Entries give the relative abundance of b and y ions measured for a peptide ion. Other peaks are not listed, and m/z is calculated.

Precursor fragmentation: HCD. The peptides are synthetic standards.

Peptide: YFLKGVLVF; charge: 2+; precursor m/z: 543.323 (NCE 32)
166.086	100.0 "y1"
265.155	27.0 "y2"
311.139	20.0 "b2"
424.223	6.0 "b3"
552.318	6.0 "b4"
609.340	6.0 "b5"
662.424	5.0 "y6"
708.408	32.0 "b6"
775.508	19.0 "y7"
821.492	69.0 "b7"
920.560	18.0 "b8"
922.576	5.0 "y8"

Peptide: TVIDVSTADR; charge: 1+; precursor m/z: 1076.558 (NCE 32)
175.119	61.0 "y1"
201.123	9.0 "b2"
290.146	3.0 "y2"
314.207	2.0 "b3"
361.183	3.0 "y3"
429.234	17.0 "b4"
462.231	4.0 "y4"
528.303	5.0 "b5"
549.263	5.0 "y5"
615.335	2.0 "b6"
648.331	100.0 "y6"
763.358	5.0 "y7"
876.442	2.0 "y8"

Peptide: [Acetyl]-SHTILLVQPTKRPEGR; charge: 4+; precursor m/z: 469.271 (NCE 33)
175.119	4.0 "y1"
232.140	12.0 "y2"
267.109	4.0 "b2"
307.672	1.0 "y5^2+"
314.182	5.0 "y8^3+"
368.156	16.0 "b3"
371.720	3.0 "y6^2+"
422.243	7.0 "y7^2+"
458.236	8.0 "y4"
470.770	100.0 "y8^2+"
481.241	24.0 "b4"
534.799	21.0 "y9^2+"
566.822	6.0 "b10^2+"
567.321	3.0 "b15^3+"
584.333	17.0 "y10^2+"
594.325	42.0 "b5"
640.875	5.0 "y11^2+"
697.417	2.0 "y12^2+"
707.409	14.0 "b6"
806.477	1.0 "b7"

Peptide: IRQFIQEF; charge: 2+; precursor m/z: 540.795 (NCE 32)
166.086	100.0 "y1"
270.192	6.0 "b2"
273.163	2.0 "b4^2+"
295.129	5.0 "y2"
329.705	4.0 "b5^2+"
393.735	12.0 "b6^2+"
398.251	36.0 "b3"
423.187	3.0 "y3"
458.256	7.0 "b7^2+"
545.319	92.0 "b4"
658.404	90.0 "b5"
786.462	94.0 "b6"
915.505	51.0 "b7"

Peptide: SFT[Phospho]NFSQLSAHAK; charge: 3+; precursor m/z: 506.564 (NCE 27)
147.113	5.0 "y1"
218.150	8.0 "y2"
235.108	20.0 "b2"
257.143	8.0 "y5^2+"
313.685	10.0 "y6^2+"
355.209	9.0 "y3"
377.714	5.0 "y7^2+"
416.122	5.0 "b3"
421.230	9.0 "y8^2+"
426.246	18.0 "y4"
494.764	11.0 "y9^2+"
513.278	100.0 "y5"
530.165	7.0 "b4"
551.786	13.0 "y10^2+"
626.362	65.0 "y6"
642.293	5.0 "y11^2+"
677.233	16.0 "b5"
754.421	17.0 "y7"
764.265	4.0 "b6"
841.453	19.0 "y8"
892.324	6.0 "b7"
988.521	4.0 "y9"
1102.564	3.0 "y10"

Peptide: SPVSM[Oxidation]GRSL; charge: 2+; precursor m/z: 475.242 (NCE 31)
132.102	6.0 "y1"
185.092	40.0 "b2"
284.160	14.0 "b3"
366.179	3.0 "b7^2+"
371.193	5.0 "b4"
431.726	37.0 "y8^2+"
432.257	15.0 "y4"
579.292	15.0 "y5"
666.324	100.0 "y6"
765.392	47.0 "y7"
862.445	3.0 "y8"

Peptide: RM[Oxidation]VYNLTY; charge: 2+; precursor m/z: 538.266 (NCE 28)
182.081	63.0 "y1"
283.129	54.0 "y2"
283.641	4.0 "b4^2+"
304.144	1.0 "b2"
340.663	17.0 "b5^2+"
396.213	2.0 "y3"
397.205	14.0 "b6^2+"
403.212	9.0 "b3"
447.729	30.0 "b7^2+"
566.276	11.0 "b4"
680.318	89.0 "b5"
793.403	100.0 "b6"
894.450	48.0 "b7"

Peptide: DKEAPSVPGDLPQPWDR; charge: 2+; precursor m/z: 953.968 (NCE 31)
175.119	16.0 "y1"
244.129	12.0 "b2"
290.146	2.0 "y2"
373.172	14.0 "b3"
444.209	27.0 "b4"
541.262	3.0 "b5"
573.278	16.0 "y4"
590.791	5.0 "y10^2+"
628.294	3.0 "b6"
640.325	7.0 "y11^2+"
701.337	1.0 "y5"
727.362	14.0 "b7"
732.367	3.0 "y13^2+"
767.886	1.0 "y14^2+"
798.389	20.0 "y6"
881.436	2.0 "b9"
896.455	3.0 "y16^2+"
911.473	43.0 "y7"
996.463	2.0 "b10"
1026.500	3.0 "y8"
1083.522	6.0 "y9"
1109.547	2.0 "b11"
1180.575	100.0 "y10"
1279.643	6.0 "y11"
1334.659	2.0 "b13"
1366.675	7.0 "y12"
1463.728	47.0 "y13"
1534.765	8.0 "y14"
1663.807	3.0 "y15"

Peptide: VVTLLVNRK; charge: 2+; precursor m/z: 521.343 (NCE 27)
147.113	4.0 "y1"
199.144	47.0 "b2"
300.192	25.0 "b3"
303.214	2.0 "y2"
315.208	5.0 "y5^2+"
371.750	9.0 "y6^2+"
413.276	12.0 "b4"
417.257	13.0 "y3"
422.274	100.0 "y7^2+"
471.808	25.0 "y8^2+"
516.325	51.0 "y4"
526.360	7.0 "b5"
625.428	1.0 "b6"
629.409	58.0 "y5"
742.493	29.0 "y6"
843.541	99.0 "y7"
895.572	3.0 "b8"
942.609	4.0 "y8"

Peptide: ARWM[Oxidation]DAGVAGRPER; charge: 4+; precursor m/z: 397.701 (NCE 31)
175.119	15.0 "y1"
228.146	8.0 "b2"
281.134	3.0 "b4^2+"
307.672	5.0 "y5^2+"
338.647	4.0 "b5^2+"
343.191	36.0 "y6^2+"
392.725	15.0 "y7^2+"
401.214	10.0 "y3"
414.225	5.0 "b3"
421.236	100.0 "y8^2+"
456.754	19.0 "y9^2+"
506.253	2.0 "y13^3+"
514.268	15.0 "y10^2+"
561.260	5.0 "b4"
676.287	17.0 "b5"
685.374	4.0 "y6"
804.346	3.0 "b7"

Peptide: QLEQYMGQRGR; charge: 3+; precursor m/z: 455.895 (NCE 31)
175.119	3.0 "y1"
232.140	3.0 "y2"
242.150	3.0 "b2"
287.164	22.0 "y5^2+"
352.685	26.0 "y6^2+"
434.216	57.0 "y7^2+"
498.246	50.0 "y8^2+"
499.251	6.0 "b4"
562.767	100.0 "y9^2+"
573.322	3.0 "y5"
596.282	2.0 "b10^2+"
619.309	18.0 "y10^2+"
704.362	2.0 "y6"
850.376	4.0 "b7"
867.425	1.0 "y7"